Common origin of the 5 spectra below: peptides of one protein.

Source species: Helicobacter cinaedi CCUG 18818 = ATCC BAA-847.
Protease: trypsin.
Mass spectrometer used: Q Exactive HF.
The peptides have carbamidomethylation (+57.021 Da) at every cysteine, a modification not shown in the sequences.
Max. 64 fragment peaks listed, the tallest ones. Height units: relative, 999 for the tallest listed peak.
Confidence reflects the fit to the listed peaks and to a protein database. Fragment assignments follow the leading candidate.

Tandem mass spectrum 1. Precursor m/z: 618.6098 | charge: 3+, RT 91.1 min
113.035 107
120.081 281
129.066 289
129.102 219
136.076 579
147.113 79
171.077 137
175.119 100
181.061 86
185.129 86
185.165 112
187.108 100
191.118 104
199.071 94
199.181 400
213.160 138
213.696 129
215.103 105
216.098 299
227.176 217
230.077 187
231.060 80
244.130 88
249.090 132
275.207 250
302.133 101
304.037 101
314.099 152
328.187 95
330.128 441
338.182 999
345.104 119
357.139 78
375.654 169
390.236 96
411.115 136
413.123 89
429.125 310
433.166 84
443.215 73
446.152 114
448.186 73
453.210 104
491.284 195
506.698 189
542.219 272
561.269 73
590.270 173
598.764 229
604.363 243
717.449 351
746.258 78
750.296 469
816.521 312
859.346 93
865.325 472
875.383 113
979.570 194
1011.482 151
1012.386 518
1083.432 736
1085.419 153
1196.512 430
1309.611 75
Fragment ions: {"120.081": "Imm-F", "136.076": "Imm-Y", "175.119": "y1", "185.129": "internal LA", "185.165": "internal VI-CO", "187.108": "internal DV-CO", "199.071": "b2-NH3", "199.181": "internal IL-CO", "213.160": "internal VI", "215.103": "internal DV", "216.098": "b2", "227.176": "internal IL", "230.077": "internal ND", "231.060": "internal DD", "314.099": "b3-NH3", "328.187": "internal DVI", "330.128": "internal DDV", "338.182": "y2", "345.104": "internal NDD", "375.654": "y5++", "413.123": "internal DCH", "429.125": "b4-NH3", "433.166": "y6++", "443.215": "internal DDVI", "446.152": "b4", "453.210": "y3", "506.698": "y7++", "542.219": "y8++", "590.270": "y4", "598.764": "y9++", "750.296": "y5", "865.325": "y6", "1012.386": "y7", "1083.432": "y8", "1196.512": "y9", "1309.611": "y10"}
Candidates:
#1 TNDDVILAFDCHDYR, 0.99
Probable co-eluting peptide: M[Oxidation]TAQLENAYVLLTDKK, charge 3, m/z 618.66; its peaks: y1 147.113, b2 249.090, y2 275.207, y3 390.236, b4 448.186, y4 491.284, b5 561.269, y5 604.363, y6 717.449, y7 816.521

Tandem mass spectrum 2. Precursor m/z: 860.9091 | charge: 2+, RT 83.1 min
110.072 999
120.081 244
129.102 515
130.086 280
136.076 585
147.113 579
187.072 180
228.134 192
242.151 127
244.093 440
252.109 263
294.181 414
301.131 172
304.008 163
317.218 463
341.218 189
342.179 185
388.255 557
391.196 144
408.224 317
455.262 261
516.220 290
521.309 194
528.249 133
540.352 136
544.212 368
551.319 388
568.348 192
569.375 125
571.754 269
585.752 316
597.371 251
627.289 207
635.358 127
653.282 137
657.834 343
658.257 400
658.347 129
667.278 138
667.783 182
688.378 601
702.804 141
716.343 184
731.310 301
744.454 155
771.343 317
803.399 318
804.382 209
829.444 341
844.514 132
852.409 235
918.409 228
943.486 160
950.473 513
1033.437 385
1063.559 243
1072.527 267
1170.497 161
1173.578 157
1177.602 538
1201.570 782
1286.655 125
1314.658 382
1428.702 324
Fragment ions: {"110.072": "Imm-H", "120.081": "Imm-F", "129.102": "y1-H2O", "130.086": "y1-NH3", "136.076": "Imm-Y", "147.113": "y1", "187.072": "b2", "228.134": "internal NI", "242.151": "internal AGL", "244.093": "b3", "252.109": "internal HN", "301.131": "internal YH", "317.218": "y3", "388.255": "y4", "516.220": "a5", "544.212": "b5", "551.319": "y5", "585.752": "b10++", "657.834": "y11++", "658.257": "b6", "667.278": "b11++", "667.783": "b11++ 13C", "688.378": "y6", "702.804": "b12++", "731.310": "b13++", "771.343": "b7", "803.399": "y7", "918.409": "b8", "950.473": "y8", "1033.437": "b9", "1063.559": "y9", "1170.497": "b10", "1177.602": "y10", "1314.658": "y11"}
Candidates:
#1 DAGYHNIFDHYAGLK, 0.99
Probable co-eluting peptide: SREETLLNEEINFK, charge 2, m/z 861.44; its peaks: y2 294.181, y3 408.224, y4 521.309, b7 829.444, b8 943.486, b9 1072.527, b10 1201.570, b12 1428.702

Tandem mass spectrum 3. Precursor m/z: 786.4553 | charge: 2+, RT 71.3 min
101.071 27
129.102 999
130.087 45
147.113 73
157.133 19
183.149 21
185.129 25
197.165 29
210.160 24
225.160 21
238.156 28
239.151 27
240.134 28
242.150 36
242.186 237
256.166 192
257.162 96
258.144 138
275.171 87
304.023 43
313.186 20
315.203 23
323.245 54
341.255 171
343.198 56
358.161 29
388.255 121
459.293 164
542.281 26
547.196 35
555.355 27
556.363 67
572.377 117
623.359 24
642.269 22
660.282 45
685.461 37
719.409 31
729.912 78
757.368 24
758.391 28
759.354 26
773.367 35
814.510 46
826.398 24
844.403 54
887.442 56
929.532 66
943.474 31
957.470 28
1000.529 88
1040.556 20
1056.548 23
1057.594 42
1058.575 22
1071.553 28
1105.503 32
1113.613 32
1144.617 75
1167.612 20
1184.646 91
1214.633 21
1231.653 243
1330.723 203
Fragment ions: {"101.071": "Imm-Q", "129.102": "y1-H2O", "130.087": "y1-NH3", "147.113": "y1", "157.133": "internal LA-CO", "185.129": "internal LA", "225.160": "b2-NH3", "242.150": "internal LQ", "242.186": "b2", "257.162": "y2-H2O", "258.144": "y2-NH3", "275.171": "y2", "313.186": "internal ALQ", "315.203": "internal KVS", "323.245": "b3-H2O", "341.255": "b3", "358.161": "internal DEI", "388.255": "y3", "459.293": "y4", "555.355": "y5-NH3", "572.377": "y5", "685.461": "y6", "729.912": "y13++", "814.510": "y7", "887.442": "b8", "929.532": "y8", "1000.529": "b9", "1040.556": "y9-NH3", "1057.594": "y9", "1113.613": "b10", "1144.617": "y10", "1184.646": "b11", "1214.633": "y11-NH3", "1231.653": "y11", "1330.723": "y12"}
Candidates:
#1 IKVSSQDEILALQK, 0.99

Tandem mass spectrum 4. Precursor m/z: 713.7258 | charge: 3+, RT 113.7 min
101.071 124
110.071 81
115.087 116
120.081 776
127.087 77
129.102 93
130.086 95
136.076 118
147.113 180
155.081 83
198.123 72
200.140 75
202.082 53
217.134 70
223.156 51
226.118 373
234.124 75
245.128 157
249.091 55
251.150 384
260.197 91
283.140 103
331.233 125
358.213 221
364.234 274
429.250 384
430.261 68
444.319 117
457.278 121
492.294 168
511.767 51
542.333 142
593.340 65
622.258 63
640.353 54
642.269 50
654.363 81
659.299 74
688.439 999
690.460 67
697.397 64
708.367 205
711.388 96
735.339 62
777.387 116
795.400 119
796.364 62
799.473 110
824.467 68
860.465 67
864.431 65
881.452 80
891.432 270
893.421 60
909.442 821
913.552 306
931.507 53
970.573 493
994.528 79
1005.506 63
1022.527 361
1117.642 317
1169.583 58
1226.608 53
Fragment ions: {"101.071": "Imm-Q", "110.071": "Imm-H", "120.081": "Imm-F", "127.087": "internal GP-CO", "129.102": "y1-H2O", "130.086": "y1-NH3", "147.113": "y1", "155.081": "internal GP", "198.123": "internal PQ-CO", "202.082": "internal SN", "217.134": "internal PF-CO", "223.156": "a2", "226.118": "internal PQ", "245.128": "internal PF", "251.150": "b2", "260.197": "y2", "283.140": "internal GPQ", "331.233": "y3", "358.213": "internal PFL", "364.234": "b3", "429.250": "internal PFLA", "444.319": "y4", "457.278": "y8++", "492.294": "b4", "511.767": "b9++", "542.333": "internal PFLAI", "593.340": "b5", "654.363": "internal PQPFLA", "688.439": "y6", "708.367": "b6", "777.387": "b7-H2O", "795.400": "b7", "799.473": "y7-NH3", "881.452": "a8", "891.432": "b8-H2O", "909.442": "b8", "913.552": "y8", "970.573": "y9", "994.528": "a9", "1005.506": "b9-NH3", "1022.527": "b9", "1117.642": "y10", "1226.608": "b11"}
Candidates:
#1 LHIQTDSNIFGPQPFLAIK, 0.99

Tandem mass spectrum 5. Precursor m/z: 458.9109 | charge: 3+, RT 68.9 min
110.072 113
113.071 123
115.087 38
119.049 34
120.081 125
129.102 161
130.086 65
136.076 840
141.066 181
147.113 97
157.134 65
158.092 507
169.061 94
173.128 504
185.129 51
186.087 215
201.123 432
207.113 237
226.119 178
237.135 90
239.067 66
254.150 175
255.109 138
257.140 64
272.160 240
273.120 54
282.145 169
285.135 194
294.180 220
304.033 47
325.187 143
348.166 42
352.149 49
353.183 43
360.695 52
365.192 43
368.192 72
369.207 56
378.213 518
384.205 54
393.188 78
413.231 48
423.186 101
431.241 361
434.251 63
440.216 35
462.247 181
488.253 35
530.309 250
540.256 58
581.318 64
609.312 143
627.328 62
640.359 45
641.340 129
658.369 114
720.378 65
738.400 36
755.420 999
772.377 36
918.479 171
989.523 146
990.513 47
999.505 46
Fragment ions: {"110.072": "Imm-H", "120.081": "Imm-F", "129.102": "y1-H2O", "130.086": "y1-NH3", "136.076": "Imm-Y", "147.113": "y1", "157.134": "internal LA-CO", "158.092": "a2", "169.061": "b2-NH3", "173.128": "internal SL-CO", "185.129": "internal LA", "186.087": "b2", "201.123": "internal SL", "226.119": "internal PQ", "237.135": "internal VH", "254.150": "internal ASL-H2O", "255.109": "b3-H2O", "257.140": "internal HF-CO", "272.160": "internal ASL", "273.120": "b3", "285.135": "internal HF", "294.180": "y2", "325.187": "internal PQV", "365.192": "internal QVH", "368.192": "b4-H2O", "378.213": "y6++", "384.205": "internal VHF", "413.231": "y3-H2O", "431.241": "y3", "440.216": "b5-NH3", "462.247": "internal PQVH", "488.253": "internal YPQV", "530.309": "y4", "609.312": "internal PQVHF", "641.340": "y5-NH3", "658.369": "y5", "738.400": "y6-NH3", "755.420": "y6", "918.479": "y7", "989.523": "y8"}
Candidates:
#1 NASLAYPQVHFK, 0.99

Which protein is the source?
Uncharacterized protein (HCBAA847_0761, A0AAI8MMG8).

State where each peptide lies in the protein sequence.
IKVSSQDEILALQK (35-48), DAGYHNIFDHYAGLK (132-146), TNDDVILAFDCHDYR (298-312), NASLAYPQVHFK (327-338), LHIQTDSNIFGPQPFLAIK (370-388).

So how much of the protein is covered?
16% of the sequence (75 out of 455 residues).